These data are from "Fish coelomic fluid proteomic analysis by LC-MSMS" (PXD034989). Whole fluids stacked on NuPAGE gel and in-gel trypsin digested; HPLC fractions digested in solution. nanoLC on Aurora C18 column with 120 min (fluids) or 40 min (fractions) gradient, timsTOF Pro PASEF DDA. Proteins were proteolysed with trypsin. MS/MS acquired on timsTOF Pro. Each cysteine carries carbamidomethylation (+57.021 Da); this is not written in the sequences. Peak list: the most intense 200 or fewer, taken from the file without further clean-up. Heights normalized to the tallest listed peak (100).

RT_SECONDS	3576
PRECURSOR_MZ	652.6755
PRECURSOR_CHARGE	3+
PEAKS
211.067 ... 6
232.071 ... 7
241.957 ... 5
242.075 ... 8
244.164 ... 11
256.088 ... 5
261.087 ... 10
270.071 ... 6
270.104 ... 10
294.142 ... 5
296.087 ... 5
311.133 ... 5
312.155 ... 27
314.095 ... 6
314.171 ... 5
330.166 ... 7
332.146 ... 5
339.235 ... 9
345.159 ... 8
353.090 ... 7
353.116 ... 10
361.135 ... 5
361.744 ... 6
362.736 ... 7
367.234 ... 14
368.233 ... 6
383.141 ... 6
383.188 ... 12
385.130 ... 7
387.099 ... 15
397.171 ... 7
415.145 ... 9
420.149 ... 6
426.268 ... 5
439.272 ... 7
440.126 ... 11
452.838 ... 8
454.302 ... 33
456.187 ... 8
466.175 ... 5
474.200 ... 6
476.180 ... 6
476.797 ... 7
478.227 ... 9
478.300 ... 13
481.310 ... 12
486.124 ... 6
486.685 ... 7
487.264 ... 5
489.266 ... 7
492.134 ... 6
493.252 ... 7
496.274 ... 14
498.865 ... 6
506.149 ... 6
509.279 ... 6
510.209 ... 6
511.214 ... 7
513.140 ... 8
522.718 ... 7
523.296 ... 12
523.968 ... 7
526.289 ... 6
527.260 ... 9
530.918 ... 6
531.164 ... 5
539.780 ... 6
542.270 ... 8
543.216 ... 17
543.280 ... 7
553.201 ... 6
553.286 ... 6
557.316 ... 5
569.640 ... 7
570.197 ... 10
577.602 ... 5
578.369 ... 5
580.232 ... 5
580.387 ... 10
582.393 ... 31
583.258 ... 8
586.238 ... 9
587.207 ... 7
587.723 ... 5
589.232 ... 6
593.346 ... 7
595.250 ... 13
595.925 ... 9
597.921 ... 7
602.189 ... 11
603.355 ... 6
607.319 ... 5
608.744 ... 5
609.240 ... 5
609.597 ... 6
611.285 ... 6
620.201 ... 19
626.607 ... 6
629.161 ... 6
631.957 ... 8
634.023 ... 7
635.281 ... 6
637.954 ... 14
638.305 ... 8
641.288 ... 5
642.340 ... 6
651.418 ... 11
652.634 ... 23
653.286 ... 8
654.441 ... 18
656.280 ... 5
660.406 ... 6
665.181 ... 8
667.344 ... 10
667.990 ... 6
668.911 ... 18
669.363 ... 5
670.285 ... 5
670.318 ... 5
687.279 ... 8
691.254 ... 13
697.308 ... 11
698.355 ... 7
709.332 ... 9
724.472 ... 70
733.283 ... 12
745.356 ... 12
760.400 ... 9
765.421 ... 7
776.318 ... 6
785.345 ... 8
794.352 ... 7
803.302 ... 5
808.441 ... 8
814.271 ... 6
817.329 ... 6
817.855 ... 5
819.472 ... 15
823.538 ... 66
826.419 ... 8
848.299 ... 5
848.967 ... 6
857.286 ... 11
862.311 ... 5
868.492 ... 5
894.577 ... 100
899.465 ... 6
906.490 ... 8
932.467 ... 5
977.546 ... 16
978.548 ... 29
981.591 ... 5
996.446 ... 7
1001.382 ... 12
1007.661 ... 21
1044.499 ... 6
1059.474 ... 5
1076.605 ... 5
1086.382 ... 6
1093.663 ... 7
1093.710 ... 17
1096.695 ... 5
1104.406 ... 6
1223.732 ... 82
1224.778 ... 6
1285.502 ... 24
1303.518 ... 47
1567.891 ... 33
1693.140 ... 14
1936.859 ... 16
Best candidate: GSDECAIESIAVAAKPIPK
Posterior probability: 99%
Chemical formula: C84H142N22O29S; Share of listed intensity explained: 34%; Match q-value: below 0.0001; Precursor neutral mass: 1955.005 Da; Residues whose order the peaks leave open: G1-S2, C5-A6, P16-I17, P18-K19
Assigned peaks: 242.08 (b3-H2O); 244.16 (y2); 312.16 (int. IES-H2O); 314.17 (int. AIE); 330.17 (int. IES); 345.16 (int. CAI); 362.74 (y7²⁺); 439.27 (y9-NH3²⁺); 454.30 (y4); 474.20 (int. ECAI); 582.39 (y5); 602.19 (b6-H2O); 603.36 (y12-H2O²⁺); 620.20 (b6); 660.41 (y13-NH3²⁺); 668.91 (y13²⁺); 724.47 (y7); 733.28 (b7); 823.54 (y8); 848.97 (y16²⁺); 862.31 (b8); 894.58 (y9); 906.49 (y17²⁺); 1007.66 (y10); 1223.73 (y12); 1567.89 (y15)